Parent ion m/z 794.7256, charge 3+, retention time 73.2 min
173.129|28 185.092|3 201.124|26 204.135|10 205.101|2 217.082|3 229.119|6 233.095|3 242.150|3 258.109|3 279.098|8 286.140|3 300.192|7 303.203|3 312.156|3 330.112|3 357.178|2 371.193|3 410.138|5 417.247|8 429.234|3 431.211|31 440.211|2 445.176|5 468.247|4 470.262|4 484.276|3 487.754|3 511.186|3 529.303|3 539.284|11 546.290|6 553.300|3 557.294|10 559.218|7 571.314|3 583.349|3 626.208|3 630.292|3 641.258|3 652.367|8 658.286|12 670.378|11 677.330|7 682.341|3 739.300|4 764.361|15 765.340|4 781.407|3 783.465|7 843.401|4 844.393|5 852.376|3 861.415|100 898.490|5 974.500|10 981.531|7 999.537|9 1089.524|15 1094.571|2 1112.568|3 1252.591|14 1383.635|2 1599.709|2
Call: SIVEGALLDTMYDLPSMENVGK - high, 99%
Formula: C103H168N24O36S2
Monoisotopic mass: 2381.1494 Da
Precursor error: +2.3 ppm
Matched intensity: 90%
Bonds covered: 18 of 21
Source protein: ATP-dependent Clp protease ATP-binding subunit ClpX (clpX, Q7N0L4)
Residues: 374-395
Neutral mass: 2381.155 Da
Order not fixed by the main ion series: S1-I2, G5-A6, G21-K22
Peak identities:
173.129 → a2
185.092 → int PS
201.124 → b2
204.135 → y2
205.101 → int TM-CO
217.082 → int DT
229.119 → int VE
233.095 → int TM
242.150 → int GAL
258.109 → int EGA
279.098 → int YD
286.140 → int VEG
300.192 → b3
303.203 → y3
357.178 → int VEGA
371.193 → int EGAL
410.138 → int MYD
417.247 → y4
429.234 → b4
431.211 → y8++
445.176 → int PSME
468.247 → b5-H2O
487.754 → y9++
511.186 → int DTMY
529.303 → a6
539.284 → b6-H2O
546.290 → y5
557.294 → b6
559.218 → int PSMEN
652.367 → b7-H2O
658.286 → int PSMENV
670.378 → b7
677.330 → y6
764.361 → y7
783.465 → b8
843.401 → y8-H2O
844.393 → y8-NH3
861.415 → y8
898.490 → b9
974.500 → y9
981.531 → b10-H2O
999.537 → b10
1089.524 → y10
1112.568 → b11-H2O
1252.591 → y11
1383.635 → y12
1599.709 → y14

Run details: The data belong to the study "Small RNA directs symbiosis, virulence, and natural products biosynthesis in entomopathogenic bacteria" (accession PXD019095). The biological source of the sample is Photorhabdus laumondii. The peptides come from proteins digested with trypsin. The mass spectrometer used for acquisition was Q Exactive.